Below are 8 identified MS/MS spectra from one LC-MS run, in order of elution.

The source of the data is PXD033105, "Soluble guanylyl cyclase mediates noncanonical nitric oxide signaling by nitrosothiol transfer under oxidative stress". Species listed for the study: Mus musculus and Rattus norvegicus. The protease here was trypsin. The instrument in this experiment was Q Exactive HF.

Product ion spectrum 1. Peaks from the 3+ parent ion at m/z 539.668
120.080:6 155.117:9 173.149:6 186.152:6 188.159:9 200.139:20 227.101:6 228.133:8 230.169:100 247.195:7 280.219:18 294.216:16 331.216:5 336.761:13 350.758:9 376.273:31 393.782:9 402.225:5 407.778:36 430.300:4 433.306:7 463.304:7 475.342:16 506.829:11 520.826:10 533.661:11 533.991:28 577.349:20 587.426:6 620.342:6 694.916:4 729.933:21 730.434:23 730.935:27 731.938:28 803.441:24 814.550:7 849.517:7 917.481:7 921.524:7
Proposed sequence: [TMT6plex]-K[TMT6plex]INPENSK[TMT6plex]
P(correct): 99%
Observed mass: 1615.982 Da
Peaks accounted for:
120.080 6 unassigned
155.117 9 unassigned
173.149 6 unassigned
186.152 6 unassigned
188.159 9 unassigned
200.139 20 unassigned
227.101 6 unassigned
228.133 8 unassigned
230.169 100 intact tag
247.195 7 unassigned
280.219 18 unassigned
294.216 16 b1++
331.216 5 unassigned
336.761 13 unassigned
350.758 9 b2++
376.273 31 y1
393.782 9 unassigned
402.225 5 y5++
407.778 36 b3++
430.300 4 unassigned
433.306 7 unassigned
463.304 7 y2
475.342 16 unassigned
506.829 11 unassigned
520.826 10 b5++
533.661 11 precursor-H2O+++
533.991 28 precursor-NH3+++
577.349 20 y3
587.426 6 b1
620.342 6 unassigned
694.916 4 unassigned
729.933 21 unassigned
730.434 23 unassigned
730.935 27 unassigned
731.938 28 unassigned
803.441 24 y5
814.550 7 b3
849.517 7 unassigned
917.481 7 y6
921.524 7 unassigned

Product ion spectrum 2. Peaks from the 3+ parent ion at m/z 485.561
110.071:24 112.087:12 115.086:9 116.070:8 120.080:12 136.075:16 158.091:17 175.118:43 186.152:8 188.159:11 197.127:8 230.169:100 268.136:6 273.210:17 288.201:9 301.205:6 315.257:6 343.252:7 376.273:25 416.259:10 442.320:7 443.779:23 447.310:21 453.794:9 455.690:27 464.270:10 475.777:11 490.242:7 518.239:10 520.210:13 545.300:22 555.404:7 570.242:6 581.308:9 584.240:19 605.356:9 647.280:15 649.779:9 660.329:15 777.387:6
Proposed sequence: [TMT6plex]-C[Methylthio]REMDEQIR
P(correct): 99%
Observed mass: 1453.661 Da
Peaks accounted for:
110.071 24 unassigned
112.087 12 imm. R-NH3
115.086 9 unassigned
116.070 8 unassigned
120.080 12 unassigned
136.075 16 unassigned
158.091 17 y1-NH3
175.118 43 y1
186.152 8 unassigned
188.159 11 unassigned
197.127 8 unassigned
230.169 100 intact tag
268.136 6 b2++
273.210 17 unassigned
288.201 9 y2
301.205 6 unassigned
315.257 6 unassigned
343.252 7 unassigned
376.273 25 unassigned
416.259 10 y3
442.320 7 unassigned
443.779 23 unassigned
447.310 21 unassigned
453.794 9 unassigned
455.690 27 b5++
464.270 10 unassigned
475.777 11 unassigned
490.242 7 unassigned
518.239 10 b2-NH3
520.210 13 b6++
545.300 22 y4
555.404 7 unassigned
570.242 6 unassigned
581.308 9 unassigned
584.240 19 b7++
605.356 9 unassigned
647.280 15 b3-NH3
649.779 9 unassigned
660.329 15 y5
777.387 6 unassigned

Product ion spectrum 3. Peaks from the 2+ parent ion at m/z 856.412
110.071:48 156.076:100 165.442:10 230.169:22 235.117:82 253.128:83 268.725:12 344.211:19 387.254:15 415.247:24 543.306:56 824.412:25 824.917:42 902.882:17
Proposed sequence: [TMT6plex]-NAQLNM[Oxidation]EQDVAPH
P(correct): 90%
Observed mass: 1710.809 Da
Peaks accounted for:
110.071 48 imm. H
156.076 100 y1
165.442 10 unassigned
230.169 22 intact tag
235.117 82 y2-H2O
253.128 83 y2
268.725 12 unassigned
344.211 19 b1
387.254 15 a2
415.247 24 b2
543.306 56 b3
824.412 25 precursor-CH4SO++
824.917 42 precursor-CH4SO++ iso1
902.882 17 unassigned

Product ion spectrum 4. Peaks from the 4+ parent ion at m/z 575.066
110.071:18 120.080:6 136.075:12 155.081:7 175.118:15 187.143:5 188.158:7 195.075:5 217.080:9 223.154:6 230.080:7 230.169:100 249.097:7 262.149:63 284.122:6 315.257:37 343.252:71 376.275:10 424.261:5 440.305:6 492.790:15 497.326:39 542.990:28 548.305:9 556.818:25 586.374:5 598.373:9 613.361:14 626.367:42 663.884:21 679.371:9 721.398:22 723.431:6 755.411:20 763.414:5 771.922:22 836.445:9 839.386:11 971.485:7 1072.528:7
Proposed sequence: [TMT6plex]-IPGEETDTIQHIK[TMT6plex]DSR
P(correct): 99%
Observed mass: 2296.235 Da
Peaks accounted for:
110.071 18 imm. H
120.080 6 unassigned
136.075 12 unassigned
155.081 7 int. PG
175.118 15 y1
187.143 5 unassigned
188.158 7 unassigned
195.075 5 unassigned
217.080 9 int. TD
223.154 6 unassigned
230.080 7 unassigned
230.169 100 intact tag
249.097 7 unassigned
262.149 63 y2
284.122 6 int. PGE
315.257 37 a1
343.252 71 b1
376.275 10 unassigned
424.261 5 y5++
440.305 6 b2
492.790 15 y6++
497.326 39 b3
542.990 28 unassigned
548.305 9 y7-NH3++
556.818 25 y7++
586.374 5 int. IK[TMT6plex]D
598.373 9 a4
613.361 14 y8++
626.367 42 b4
663.884 21 y9++
679.371 9 b14+++
721.398 22 y10++
723.431 6 int. HIK[TMT6plex]D
755.411 20 b5
763.414 5 y11-NH3++
771.922 22 y11++
836.445 9 y12++
839.386 11 unassigned
971.485 7 b7
1072.528 7 b8

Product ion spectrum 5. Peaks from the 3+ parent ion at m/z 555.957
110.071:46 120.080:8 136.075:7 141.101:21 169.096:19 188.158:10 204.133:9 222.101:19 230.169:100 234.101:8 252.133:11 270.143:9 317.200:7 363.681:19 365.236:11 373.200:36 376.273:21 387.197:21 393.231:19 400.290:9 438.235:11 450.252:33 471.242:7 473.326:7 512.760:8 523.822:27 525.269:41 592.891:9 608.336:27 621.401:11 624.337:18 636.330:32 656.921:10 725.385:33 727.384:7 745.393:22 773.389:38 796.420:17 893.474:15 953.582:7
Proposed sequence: [TMT6plex]-YGWHPATVC[Methylthio]K[TMT6plex]
P(correct): 99%
Observed mass: 1664.849 Da
Peaks accounted for:
110.071 46 imm. H
120.080 8 unassigned
136.075 7 imm. Y
141.101 21 int. PA-CO
169.096 19 int. PA
188.158 10 unassigned
204.133 9 unassigned
222.101 19 unassigned
230.169 100 intact tag
234.101 8 unassigned
252.133 11 int. PAT-H2O
270.143 9 int. PAT
317.200 7 unassigned
363.681 19 unassigned
365.236 11 a1
373.200 36 unassigned
376.273 21 y1
387.197 21 b4++
393.231 19 b1
400.290 9 unassigned
438.235 11 y6-H2O++
450.252 33 b2
471.242 7 b6++
473.326 7 unassigned
512.760 8 b7-H2O++
523.822 27 unassigned
525.269 41 y2
592.891 9 unassigned
608.336 27 a3
621.401 11 unassigned
624.337 18 y3
636.330 32 b3
656.921 10 unassigned
725.385 33 y4
727.384 7 unassigned
745.393 22 a4
773.389 38 b4
796.420 17 y5
893.474 15 y6
953.582 7 unassigned

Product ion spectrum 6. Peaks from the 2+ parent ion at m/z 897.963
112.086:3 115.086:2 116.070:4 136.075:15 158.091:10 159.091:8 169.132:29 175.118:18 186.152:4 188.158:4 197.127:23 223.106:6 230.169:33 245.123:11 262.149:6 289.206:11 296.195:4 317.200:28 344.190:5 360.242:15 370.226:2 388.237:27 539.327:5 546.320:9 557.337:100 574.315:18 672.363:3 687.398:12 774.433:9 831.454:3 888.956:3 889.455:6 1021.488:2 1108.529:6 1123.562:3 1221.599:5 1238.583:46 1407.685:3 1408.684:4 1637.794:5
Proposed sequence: [TMT6plex]-SAWLSGYEDPVVSR
P(correct): 99%
Observed mass: 1793.911 Da
Peaks accounted for:
112.086 3 imm. R-NH3
115.086 2 unassigned
116.070 4 unassigned
136.075 15 imm. Y
158.091 10 y1-NH3
159.091 8 imm. W
169.132 29 int. PV-CO
175.118 18 y1
186.152 4 unassigned
188.158 4 unassigned
197.127 23 int. PV
223.106 6 unassigned
230.169 33 intact tag
245.123 11 y2-NH3
262.149 6 y2
289.206 11 a1
296.195 4 int. PVV
317.200 28 b1
344.190 5 y3-NH3
360.242 15 a2
370.226 2 b2-H2O
388.237 27 b2
539.327 5 y5-H2O
546.320 9 a3
557.337 100 y5
574.315 18 b3
672.363 3 y6
687.398 12 b4
774.433 9 b5
831.454 3 b6
888.956 3 precursor-H2O++
889.455 6 precursor-H2O++ iso1
1021.488 2 y9
1108.529 6 y10
1123.562 3 b8
1221.599 5 y11
1238.583 46 b9
1407.685 3 y12
1408.684 4 y12 iso1
1637.794 5 unassigned

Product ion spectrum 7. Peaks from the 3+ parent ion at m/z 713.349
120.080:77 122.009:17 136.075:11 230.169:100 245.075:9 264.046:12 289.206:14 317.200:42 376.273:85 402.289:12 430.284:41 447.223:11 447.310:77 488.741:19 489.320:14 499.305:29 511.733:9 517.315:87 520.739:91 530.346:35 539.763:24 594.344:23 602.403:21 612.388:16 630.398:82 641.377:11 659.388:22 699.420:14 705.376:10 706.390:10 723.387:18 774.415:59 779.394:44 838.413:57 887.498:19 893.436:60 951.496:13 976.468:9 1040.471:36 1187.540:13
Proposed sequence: [TMT6plex]-SLSLC[Methylthio]NM[Oxidation]FLDEM[Oxidation]AK[TMT6plex]
P(correct): 99%
Observed mass: 2137.025 Da
Peaks accounted for:
120.080 77 imm. F
122.009 17 unassigned
136.075 11 unassigned
230.169 100 intact tag
245.075 9 int. DE
264.046 12 int. C[Methylthio]N
289.206 14 a1
317.200 42 b1
376.273 85 y1
402.289 12 a2
430.284 41 b2
447.223 11 unassigned
447.310 77 y2
488.741 19 unassigned
489.320 14 a3
499.305 29 b3-H2O
511.733 9 unassigned
517.315 87 b3
520.739 91 unassigned
530.346 35 y3-CH4SO
539.763 24 unassigned
594.344 23 y3
602.403 21 a4
612.388 16 b4-H2O
630.398 82 b4
641.377 11 unassigned
659.388 22 y4-CH4SO
699.420 14 unassigned
705.376 10 y4-H2O
706.390 10 unassigned
723.387 18 y4
774.415 59 y5-CH4SO
779.394 44 b5
838.413 57 y5
887.498 19 y6-CH4SO
893.436 60 b6
951.496 13 y6
976.468 9 b7-CH4SO
1040.471 36 b7
1187.540 13 b8

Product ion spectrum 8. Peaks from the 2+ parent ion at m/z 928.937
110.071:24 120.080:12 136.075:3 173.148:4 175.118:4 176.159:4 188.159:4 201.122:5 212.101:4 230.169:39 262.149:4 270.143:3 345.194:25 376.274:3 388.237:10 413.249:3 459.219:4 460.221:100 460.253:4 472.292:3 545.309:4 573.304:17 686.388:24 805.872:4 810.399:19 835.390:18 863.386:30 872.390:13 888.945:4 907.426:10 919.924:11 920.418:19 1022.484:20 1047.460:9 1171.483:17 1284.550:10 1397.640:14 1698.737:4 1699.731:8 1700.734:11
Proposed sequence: [TMT6plex]-DDILC[Methylthio]PDC[Methylthio]GK[TMT6plex]DI
P(correct): 90%
Observed mass: 1855.859 Da
Peaks accounted for:
110.071 24 unassigned
120.080 12 unassigned
136.075 3 unassigned
173.148 4 unassigned
175.118 4 unassigned
176.159 4 unassigned
188.159 4 unassigned
201.122 5 unassigned
212.101 4 unassigned
230.169 39 intact tag
262.149 4 unassigned
270.143 3 unassigned
345.194 25 b1
376.274 3 unassigned
388.237 10 unassigned
413.249 3 unassigned
459.219 4 unassigned
460.221 100 b2
460.253 4 unassigned
472.292 3 unassigned
545.309 4 a3
573.304 17 b3
686.388 24 b4
805.872 4 b10++
810.399 19 y5
835.390 18 b5
863.386 30 b11++
872.390 13 unassigned
888.945 4 unassigned
907.426 10 unassigned
919.924 11 precursor-H2O++
920.418 19 precursor-NH3++
1022.484 20 y7
1047.460 9 b7
1171.483 17 y8
1284.550 10 y9
1397.640 14 y10
1698.737 4 unassigned
1699.731 8 unassigned
1700.734 11 unassigned